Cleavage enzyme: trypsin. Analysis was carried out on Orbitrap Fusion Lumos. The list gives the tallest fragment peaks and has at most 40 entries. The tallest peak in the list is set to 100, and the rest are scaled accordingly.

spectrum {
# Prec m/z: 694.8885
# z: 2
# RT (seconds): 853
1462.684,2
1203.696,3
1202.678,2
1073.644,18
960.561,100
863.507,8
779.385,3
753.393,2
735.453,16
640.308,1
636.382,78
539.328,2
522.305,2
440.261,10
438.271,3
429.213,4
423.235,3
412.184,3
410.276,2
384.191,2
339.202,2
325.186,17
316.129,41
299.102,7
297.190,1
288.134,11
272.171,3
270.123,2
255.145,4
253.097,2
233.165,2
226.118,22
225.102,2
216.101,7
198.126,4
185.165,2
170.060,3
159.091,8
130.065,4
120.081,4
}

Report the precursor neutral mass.
1387.762 Da. Working: subtract the proton mass 1.00728 from the m/z, then multiply by 2.

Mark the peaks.
mz,ion
159.091,immonium W
226.118,internal PQ
255.145,y2-NH3
272.171,y2
288.134,a2
316.129,b2
325.186,internal PQV
339.202,internal LPQ
423.235,y4-NH3
429.213,b3
438.271,internal LPQV
440.261,y4
522.305,y5-NH3
539.328,y5
636.382,y6
735.453,y7
753.393,b6
863.507,y8
960.561,y9
1073.644,y10
1202.678,y11

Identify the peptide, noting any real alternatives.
{"WELPQVPVPAPR": "confident"}